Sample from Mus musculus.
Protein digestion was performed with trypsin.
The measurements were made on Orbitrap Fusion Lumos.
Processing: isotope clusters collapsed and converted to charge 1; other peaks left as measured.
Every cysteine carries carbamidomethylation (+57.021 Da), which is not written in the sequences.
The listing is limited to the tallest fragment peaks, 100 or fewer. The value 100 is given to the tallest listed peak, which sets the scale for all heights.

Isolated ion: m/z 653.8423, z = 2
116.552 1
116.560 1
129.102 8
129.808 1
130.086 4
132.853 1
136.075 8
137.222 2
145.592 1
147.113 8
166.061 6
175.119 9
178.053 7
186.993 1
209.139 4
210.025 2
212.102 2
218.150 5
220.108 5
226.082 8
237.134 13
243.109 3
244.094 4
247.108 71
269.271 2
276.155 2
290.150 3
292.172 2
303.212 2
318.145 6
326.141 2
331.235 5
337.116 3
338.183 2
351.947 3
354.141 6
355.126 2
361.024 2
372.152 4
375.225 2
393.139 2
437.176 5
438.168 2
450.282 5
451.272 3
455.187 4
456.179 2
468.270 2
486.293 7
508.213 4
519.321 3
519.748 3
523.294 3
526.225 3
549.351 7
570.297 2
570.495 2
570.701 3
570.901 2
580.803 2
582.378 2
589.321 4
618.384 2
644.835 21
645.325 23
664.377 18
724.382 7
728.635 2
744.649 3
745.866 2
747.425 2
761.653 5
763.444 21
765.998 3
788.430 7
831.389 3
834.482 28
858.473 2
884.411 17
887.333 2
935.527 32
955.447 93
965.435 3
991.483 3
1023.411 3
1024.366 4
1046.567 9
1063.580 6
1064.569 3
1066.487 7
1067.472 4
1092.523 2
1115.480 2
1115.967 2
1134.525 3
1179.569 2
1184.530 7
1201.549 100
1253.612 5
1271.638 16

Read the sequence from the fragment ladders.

The precursor ion at m/z 653.8423 carries charge 2+, so its neutral mass is 1305.670 Da.

y-ion series, C-terminus onward, starting at 19.018 (water plus a proton):
y1 175.119: +156.101 = R
y2 303.212: +128.093 = K
y3 450.282: +147.070 = F
y4 549.351: +99.069 = V
y5 664.377: +115.026 = D
y6 763.444: +99.067 = V
y7 834.482: +71.038 = A
y8 935.527: +101.045 = T
y9 1063.580: +128.053 = Q
From the final y ion to the full peptide (MH+): 243.10 = a mass that would fit D + Q, or E + N, or G + W

b series | from N-terminus | start H+ (1.007):
b2 244.094: +243.087 = a mass that would fit D + Q, or E + N, or G + W
b3 372.152: +128.058 = Q

So far the sequence reads <243.087>QTAVDVFKR, with masses in place of the unread parts.

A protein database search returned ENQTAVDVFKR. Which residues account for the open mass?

EN weighs 243.086, for the gap of 243.087.
The peptide's calculated mass is 1305.668 Da.

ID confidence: very high, 99%
Explained peaks: {"175.12": "y1", "226.08": "b2-H2O", "244.09": "b2", "303.21": "y2", "354.14": "b3-H2O", "355.13": "b3-NH3", "372.15": "b3", "450.28": "y3", "455.19": "b4-H2O", "456.18": "b4-NH3", "468.27": "y8(2+)", "523.29": "y9-H2O(2+)", "526.23": "b5-H2O", "549.35": "y4", "580.80": "y10-NH3(2+)", "589.32": "y10(2+)", "644.84": "p-H2O(2+)", "645.33": "p-NH3(2+)", "664.38": "y5", "763.44": "y6", "834.48": "y7", "935.53": "y8", "1046.57": "y9-NH3", "1063.58": "y9"}